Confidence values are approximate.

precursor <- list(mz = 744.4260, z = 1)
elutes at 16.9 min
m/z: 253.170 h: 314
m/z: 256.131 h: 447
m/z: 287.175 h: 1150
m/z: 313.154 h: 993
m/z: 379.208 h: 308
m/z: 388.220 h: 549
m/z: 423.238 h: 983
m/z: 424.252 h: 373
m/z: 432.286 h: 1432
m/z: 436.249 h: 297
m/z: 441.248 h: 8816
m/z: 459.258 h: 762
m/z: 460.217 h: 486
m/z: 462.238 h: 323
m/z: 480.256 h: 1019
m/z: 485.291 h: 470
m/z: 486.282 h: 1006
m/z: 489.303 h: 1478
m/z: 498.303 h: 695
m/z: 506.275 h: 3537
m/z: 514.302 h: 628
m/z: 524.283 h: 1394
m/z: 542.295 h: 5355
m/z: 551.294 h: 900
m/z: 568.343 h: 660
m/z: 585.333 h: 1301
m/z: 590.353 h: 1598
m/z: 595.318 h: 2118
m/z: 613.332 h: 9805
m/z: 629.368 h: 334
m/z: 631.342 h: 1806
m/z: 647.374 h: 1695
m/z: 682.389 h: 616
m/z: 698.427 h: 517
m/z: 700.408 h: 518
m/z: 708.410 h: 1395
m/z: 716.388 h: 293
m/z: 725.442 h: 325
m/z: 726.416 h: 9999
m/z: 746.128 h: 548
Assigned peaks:
y4 432.286
y5 +G 489.303
y6 +T 590.353
y7 +G 647.374
b3 +PGT 256.131
b4 +G 313.154
b5 +K 441.248
b6 +T 542.295
b7 +A 613.332
y7-H2O 629.368
b5-H2O 423.238
b6-H2O 524.283
b7-H2O 595.318
a6 514.302
a7 585.333
precursor-H2O 726.416
int TGK 287.175
int TGKT 388.220
First choice: PGTGKTAI
Match probability: 0.65
Competing matches: PGTGKTAL (confidence 0.35)
The sequence fits with Ile and with Leu.
Neutral mass: 743.419 Da

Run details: Source species: Homo sapiens. The sample: material: pancreatic islets; clinical group: non-diabetic donor; treatment: none (untreated); extract: HLA class I-bound peptides (W6/32 immunoprecipitation). Note that the peptides were measured with no protease digestion. Spectrometer: timsTOF SCP.